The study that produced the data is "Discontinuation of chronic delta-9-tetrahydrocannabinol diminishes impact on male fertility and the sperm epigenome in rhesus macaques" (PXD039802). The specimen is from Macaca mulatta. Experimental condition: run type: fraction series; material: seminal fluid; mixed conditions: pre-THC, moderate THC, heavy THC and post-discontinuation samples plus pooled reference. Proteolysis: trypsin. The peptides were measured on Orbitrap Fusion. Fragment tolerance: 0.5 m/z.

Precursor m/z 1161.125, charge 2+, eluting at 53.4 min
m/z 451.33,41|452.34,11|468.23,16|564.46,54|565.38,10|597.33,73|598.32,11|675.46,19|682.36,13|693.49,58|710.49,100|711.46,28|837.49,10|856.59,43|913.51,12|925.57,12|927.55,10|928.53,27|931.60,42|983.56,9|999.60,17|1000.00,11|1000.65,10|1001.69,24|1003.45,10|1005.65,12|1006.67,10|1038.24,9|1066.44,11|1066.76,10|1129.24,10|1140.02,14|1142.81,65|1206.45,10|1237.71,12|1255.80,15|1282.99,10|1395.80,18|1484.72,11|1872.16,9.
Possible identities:
#1 [+304.2071]-LC[+57.0215]C[+57.0215]VNDEENK[+304.2071]K[+304.2071]	90%
Modifications: a TMTpro tag on the N-terminus, carbamidomethylation on C2, carbamidomethylation on C3, a TMTpro tag on K10 and a TMTpro tag on K11
Elemental formula: C79[13C]21H168N20[15N]6O31S2
Calculated mass: 2320.2337 Da
Share of listed intensity explained: 23%
Bonds covered: 3 of 10
Neutral mass: 2320.235 Da
Ions assigned:
m/z 451.33,41 <y1>|452.34,11 <y1+i>|468.23,16 <unknown>|564.46,54 <unknown>|565.38,10 <unknown>|597.33,73 <unknown>|598.32,11 <unknown>|675.46,19 <unknown>|682.36,13 <unknown>|693.49,58 <unknown>|710.49,100 <a3>|711.46,28 <unknown>|837.49,10 <b4>|856.59,43 <unknown>|913.51,12 <unknown>|925.57,12 <unknown>|927.55,10 <unknown>|928.53,27 <unknown>|931.60,42 <unknown>|983.56,9 <unknown>|999.60,17 <unknown>|1000.00,11 <unknown>|1000.65,10 <unknown>|1001.69,24 <unknown>|1003.45,10 <unknown>|1005.65,12 <unknown>|1006.67,10 <unknown>|1038.24,9 <unknown>|1066.44,11 <b6>|1066.76,10 <unknown>|1129.24,10 <unknown>|1140.02,14 <unknown>|1142.81,65 <unknown>|1206.45,10 <unknown>|1237.71,12 <y5-H2O>|1255.80,15 <y5>|1282.99,10 <unknown>|1395.80,18 <unknown>|1484.72,11 <y7>|1872.16,9 <unknown>.